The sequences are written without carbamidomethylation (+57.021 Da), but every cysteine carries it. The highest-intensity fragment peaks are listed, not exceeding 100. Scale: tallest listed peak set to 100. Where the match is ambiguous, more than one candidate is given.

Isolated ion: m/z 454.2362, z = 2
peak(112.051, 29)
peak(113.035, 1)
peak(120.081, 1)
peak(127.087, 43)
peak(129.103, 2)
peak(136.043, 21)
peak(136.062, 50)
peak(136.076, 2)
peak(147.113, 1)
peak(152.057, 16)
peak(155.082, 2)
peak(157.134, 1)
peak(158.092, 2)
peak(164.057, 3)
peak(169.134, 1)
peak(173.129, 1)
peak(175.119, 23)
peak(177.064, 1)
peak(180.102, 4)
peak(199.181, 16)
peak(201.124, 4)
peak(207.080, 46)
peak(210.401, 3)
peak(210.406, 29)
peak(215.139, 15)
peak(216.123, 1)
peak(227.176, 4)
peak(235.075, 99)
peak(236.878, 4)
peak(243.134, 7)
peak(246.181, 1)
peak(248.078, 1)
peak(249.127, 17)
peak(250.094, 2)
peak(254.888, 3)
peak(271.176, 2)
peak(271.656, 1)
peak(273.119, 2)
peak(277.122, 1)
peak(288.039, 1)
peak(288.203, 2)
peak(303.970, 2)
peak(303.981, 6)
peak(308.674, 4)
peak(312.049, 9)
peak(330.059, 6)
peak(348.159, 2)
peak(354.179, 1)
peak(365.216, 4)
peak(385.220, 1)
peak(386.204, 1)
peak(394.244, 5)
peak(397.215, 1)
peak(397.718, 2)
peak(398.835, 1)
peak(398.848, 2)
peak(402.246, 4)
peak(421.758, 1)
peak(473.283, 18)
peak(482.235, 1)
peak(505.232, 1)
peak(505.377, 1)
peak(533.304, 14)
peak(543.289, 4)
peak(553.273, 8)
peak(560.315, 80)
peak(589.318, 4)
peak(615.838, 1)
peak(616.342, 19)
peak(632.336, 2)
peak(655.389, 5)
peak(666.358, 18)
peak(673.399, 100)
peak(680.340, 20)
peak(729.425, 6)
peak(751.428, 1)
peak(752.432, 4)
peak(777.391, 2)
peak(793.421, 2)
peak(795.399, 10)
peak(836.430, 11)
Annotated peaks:
175.119 y1 +R
288.203 y2 +I
402.246 y3 +N
473.283 y4 +A
560.315 y5 +S
673.399 y6 +L
836.430 y7 +M[Dioxidation]
235.075 b2 +AM[Dioxidation]
348.159 b3 +L
158.092 y1-NH3
271.176 y2-NH3
385.220 y3-NH3
543.289 y5-NH3
271.656 y5-H2O^2+
655.389 y6-H2O
207.080 a2
173.129 LS-CO internal
201.124 LS internal
249.127 M[Dioxidation]L-CO internal
273.119 SAN internal
277.122 M[Dioxidation]L internal
386.204 LSAN internal
Best candidate: AM[Dioxidation]LSANIR
Confidence: 90%
Calculated monoisotopic mass: 906.4593 Da
Error: -1.6 ppm
Share of listed intensity explained: 50%
Backbone bonds with an ion: 7 of 7
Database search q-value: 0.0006
Neutral mass: 906.458 Da
Order not fixed by the main ion series: none

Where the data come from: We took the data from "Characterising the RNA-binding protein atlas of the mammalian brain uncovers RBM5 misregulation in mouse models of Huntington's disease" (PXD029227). The sample was prepared from Mus musculus. Recorded for this sample: material: brain hemisphere dissociated cells; genotype: wild type (R6/2 littermate); treatment: not cross-linked; extract: oligo(dT) pull-down of RNA-bound peptides; method: Q Exactive HF, C18 nanoLC, DDA. Cleavage enzyme: trypsin. The data were collected using HCD fragmentation.